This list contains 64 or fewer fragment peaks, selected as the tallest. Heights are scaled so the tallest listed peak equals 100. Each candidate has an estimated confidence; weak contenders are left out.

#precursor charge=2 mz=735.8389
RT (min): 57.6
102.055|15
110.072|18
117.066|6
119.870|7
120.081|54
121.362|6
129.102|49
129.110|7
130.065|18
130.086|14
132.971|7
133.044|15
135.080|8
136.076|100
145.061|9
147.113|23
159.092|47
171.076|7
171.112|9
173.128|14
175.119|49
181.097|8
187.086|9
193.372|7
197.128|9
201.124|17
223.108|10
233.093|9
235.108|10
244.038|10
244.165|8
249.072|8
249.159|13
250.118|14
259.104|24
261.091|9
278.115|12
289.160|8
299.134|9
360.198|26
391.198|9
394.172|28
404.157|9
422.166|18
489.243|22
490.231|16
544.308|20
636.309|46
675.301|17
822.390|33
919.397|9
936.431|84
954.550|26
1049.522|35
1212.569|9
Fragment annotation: imm(E) 102.055, a2 117.066, imm(F) 120.081, imm(Y) 136.076, b2 145.061, imm(W) 159.092, y1 175.119, int(NY-CO) 250.118, b3 259.104, int(NY) 278.115, y2 289.160, y3 360.198, int(NYI) 391.198, a4 394.172, b4-H2O 404.157, b4 422.166, y4 489.243, y5 636.309, y6 822.390, y7-NH3 919.397, y7 936.431, y8 1049.522, y9 1212.569
Suggested sequence: GSNYINWFEANR
Estimated probability: 99%
Next best: none in contention
PTMs: none
Precursor error: -3.8 ppm
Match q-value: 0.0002
Order taken from the database: G1-S2

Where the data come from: Taxon: Elysia crispata. Sample conditions: material: mucus; time: adult. Protease for the digest: trypsin. Tandem mass spectra were obtained on Q Exactive by means of HCD fragmentation.